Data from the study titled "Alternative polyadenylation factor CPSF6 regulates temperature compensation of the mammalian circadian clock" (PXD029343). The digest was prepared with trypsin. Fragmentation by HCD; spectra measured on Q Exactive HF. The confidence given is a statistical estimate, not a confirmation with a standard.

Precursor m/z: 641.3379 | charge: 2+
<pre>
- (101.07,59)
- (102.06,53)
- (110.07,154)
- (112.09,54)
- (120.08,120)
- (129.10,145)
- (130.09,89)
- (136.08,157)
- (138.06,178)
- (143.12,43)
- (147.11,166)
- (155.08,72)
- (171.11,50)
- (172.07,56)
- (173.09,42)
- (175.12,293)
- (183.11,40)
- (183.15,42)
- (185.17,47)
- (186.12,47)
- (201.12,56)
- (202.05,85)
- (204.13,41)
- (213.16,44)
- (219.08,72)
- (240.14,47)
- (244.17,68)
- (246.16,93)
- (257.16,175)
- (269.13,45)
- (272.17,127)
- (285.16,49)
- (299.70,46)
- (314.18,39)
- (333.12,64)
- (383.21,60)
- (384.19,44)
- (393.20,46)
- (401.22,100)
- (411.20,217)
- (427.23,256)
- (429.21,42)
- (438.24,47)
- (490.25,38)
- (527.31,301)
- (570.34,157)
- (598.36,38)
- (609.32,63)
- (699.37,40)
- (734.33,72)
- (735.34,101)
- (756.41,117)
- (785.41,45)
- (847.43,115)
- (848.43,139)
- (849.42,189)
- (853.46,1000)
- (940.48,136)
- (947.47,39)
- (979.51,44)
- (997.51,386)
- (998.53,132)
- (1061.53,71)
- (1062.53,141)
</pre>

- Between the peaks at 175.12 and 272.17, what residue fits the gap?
  Peak-to-peak difference 97.05; matches proline (P), residue mass 97.05.

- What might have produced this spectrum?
  - GGGLGSPGEGGALPR (prob. 99%)

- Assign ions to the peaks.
  853.46 is y9 | 997.51 is y11 | 175.12 is y1 | 427.23 is y9^2 | 411.20 is b6-H2O | 257.16 is a4 | 570.34 is y6 | 940.48 is y10 | 272.17 is y2 | 756.41 is y8 | 401.22 is a6 | 155.08 is internal PG | 172.07 is b3 | 112.09 is imm R-NH3 | 102.06 is imm E | 171.11 is internal GL | 285.16 is b4 | 143.12 is internal GL-CO | 429.21 is b6 | 490.25 is y11-H2O^2

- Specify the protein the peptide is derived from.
  Cytoplasmic tRNA 2-thiolation protein 1 (CTU1, Q7Z7A3), residues 195 to 209.

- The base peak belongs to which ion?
  It is y9 at m/z 853.46: the last 9 residues (PGEGGALPR), charge 1+.

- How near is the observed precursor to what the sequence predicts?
  The theoretical value, m/z 641.3309, yields a relative error of +10.9 ppm.